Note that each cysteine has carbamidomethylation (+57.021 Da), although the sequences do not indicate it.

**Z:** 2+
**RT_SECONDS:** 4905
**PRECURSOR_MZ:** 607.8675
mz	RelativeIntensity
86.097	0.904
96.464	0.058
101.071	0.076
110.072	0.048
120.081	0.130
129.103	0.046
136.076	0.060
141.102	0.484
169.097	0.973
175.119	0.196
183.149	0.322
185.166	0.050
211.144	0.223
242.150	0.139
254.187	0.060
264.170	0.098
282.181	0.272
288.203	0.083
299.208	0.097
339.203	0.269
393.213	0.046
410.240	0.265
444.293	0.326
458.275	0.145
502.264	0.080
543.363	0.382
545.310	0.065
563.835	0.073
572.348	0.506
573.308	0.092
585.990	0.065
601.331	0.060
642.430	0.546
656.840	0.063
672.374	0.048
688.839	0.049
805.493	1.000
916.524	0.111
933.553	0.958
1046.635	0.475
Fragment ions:
y(1) +R 175.119
y(2) +I 288.203
y(4) +GV 444.293
y(5) +V 543.363
y(6) +V 642.430
y(7) +Y 805.493
y(8) +Q 933.553
y(9) +I 1046.635
y(10)^2 +P 572.348
b(2) +AP 169.097
b(3) +I 282.181
b(4) +Q 410.240
b(5) +Y 573.308
b(6) +V 672.374
y(8)-NH3 916.524
y(10)-NH3^2 563.835
b(3)-H2O 264.170
b(4)-NH3 393.213
a(2) 141.102
a(3) 254.187
a(5) 545.310
internal PI-CO 183.149
internal PI 211.144
internal IQ 242.150
internal PIQ 339.203
internal PIQY 502.264
internal PIQYV 601.331
imm(L/I) 86.097
imm(Q) 101.071
imm(Y) 136.076
Assignment: APIQYVVGVIR
Match confidence: very strong, 99%
Calculated monoisotopic mass: 1213.7183 Da
Share of listed intensity explained: 92%
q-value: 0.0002
From protein: V-type proton ATPase subunit a (WBGene00280902, A0A2A6BX42)
Position in protein: 168-178
Protein's organism: Pristionchus pacificus
Precursor neutral mass: 1213.720 Da

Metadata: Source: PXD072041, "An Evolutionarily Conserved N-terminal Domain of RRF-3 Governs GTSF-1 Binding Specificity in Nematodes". The study covers Caenorhabditis briggsae and Pristionchus pacificus. Sample details: material: whole animals (gravid adults); genotype: wild type; treatment: IgG control (rabbit IgG); time: adult; extract: immunoprecipitation. Protein digestion was performed with trypsin. Recorded with HCD fragmentation (instrument: Q Exactive Plus).